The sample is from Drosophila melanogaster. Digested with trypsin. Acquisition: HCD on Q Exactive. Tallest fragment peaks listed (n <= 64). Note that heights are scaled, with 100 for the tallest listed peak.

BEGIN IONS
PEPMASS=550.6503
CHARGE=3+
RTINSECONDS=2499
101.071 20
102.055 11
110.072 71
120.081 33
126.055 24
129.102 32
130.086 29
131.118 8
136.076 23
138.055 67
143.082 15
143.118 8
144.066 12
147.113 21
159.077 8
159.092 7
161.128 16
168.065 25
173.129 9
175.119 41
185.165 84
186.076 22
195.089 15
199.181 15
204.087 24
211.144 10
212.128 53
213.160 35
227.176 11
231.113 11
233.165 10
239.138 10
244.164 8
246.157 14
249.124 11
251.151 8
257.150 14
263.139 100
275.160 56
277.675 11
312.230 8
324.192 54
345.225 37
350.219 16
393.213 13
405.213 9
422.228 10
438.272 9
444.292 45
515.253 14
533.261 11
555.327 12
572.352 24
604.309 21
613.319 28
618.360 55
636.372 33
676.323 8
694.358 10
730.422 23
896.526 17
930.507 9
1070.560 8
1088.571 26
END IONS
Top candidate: VIVIHGTAEGTQVVAR (firm)
PTMs: none | Monoisotopic mass: 1648.9261 Da | Intensity explained: 36% | Source protein: Probable cleavage and polyadenylation specificity factor subunit 2 (Cpsf100, Q9V3D6) | Precursor neutral mass: 1648.929 Da
Annotated peaks:
  175.119 y1
  246.157 y2
  345.225 y3
  444.292 y4
  572.352 y5
  730.422 y7
  930.507 y9
  1088.571 y11
  613.319 y12++
  213.160 b2
  312.230 b3
  555.327 y5-NH3
  1070.560 y11-H2O
  604.309 y12-H2O++
  185.165 a2
  350.219 internal VIH
  101.071 immonium Q
  102.055 immonium E
  110.072 immonium H